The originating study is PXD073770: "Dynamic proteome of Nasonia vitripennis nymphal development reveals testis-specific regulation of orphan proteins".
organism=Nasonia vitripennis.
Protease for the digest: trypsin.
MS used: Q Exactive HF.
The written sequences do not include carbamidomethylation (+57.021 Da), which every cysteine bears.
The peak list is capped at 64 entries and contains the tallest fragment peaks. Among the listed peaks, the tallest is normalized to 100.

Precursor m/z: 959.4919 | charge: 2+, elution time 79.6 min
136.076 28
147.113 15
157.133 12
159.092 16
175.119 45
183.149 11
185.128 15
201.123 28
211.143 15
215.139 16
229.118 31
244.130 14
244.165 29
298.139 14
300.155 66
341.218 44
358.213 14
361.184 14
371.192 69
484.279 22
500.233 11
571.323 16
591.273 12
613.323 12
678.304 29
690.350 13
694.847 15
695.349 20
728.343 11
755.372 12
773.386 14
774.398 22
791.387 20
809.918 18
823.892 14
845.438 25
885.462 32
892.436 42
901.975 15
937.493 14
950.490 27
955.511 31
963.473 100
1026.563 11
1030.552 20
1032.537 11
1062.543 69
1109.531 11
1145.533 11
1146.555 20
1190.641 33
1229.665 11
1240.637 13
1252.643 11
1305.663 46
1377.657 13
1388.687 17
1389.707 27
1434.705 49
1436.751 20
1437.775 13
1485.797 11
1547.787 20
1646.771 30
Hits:
- DLAALEDKVATLSTEADR (prob. 0.99)
Modified residues: none
Ion assignments: 157.133 internal LA-CO; 175.119 y1; 185.128 internal LA; 201.123 a2; 215.139 internal TL; 229.118 b2; 244.130 internal DK; 300.155 b3; 361.184 y3; 371.192 b4; 484.279 b5; 591.273 y5; 613.323 b6; 678.304 y6; 728.343 b7; 773.386 y7-H2O; 774.398 y14²⁺; 791.387 y7; 809.918 y15²⁺; 845.438 y16²⁺; 892.436 y8; 901.975 y17²⁺; 937.493 b9-H2O; 950.490 parent-H2O²⁺; 955.511 b9; 963.473 y9; 1062.543 y10; 1190.641 y11; 1305.663 y12; 1434.705 y13; 1547.787 y14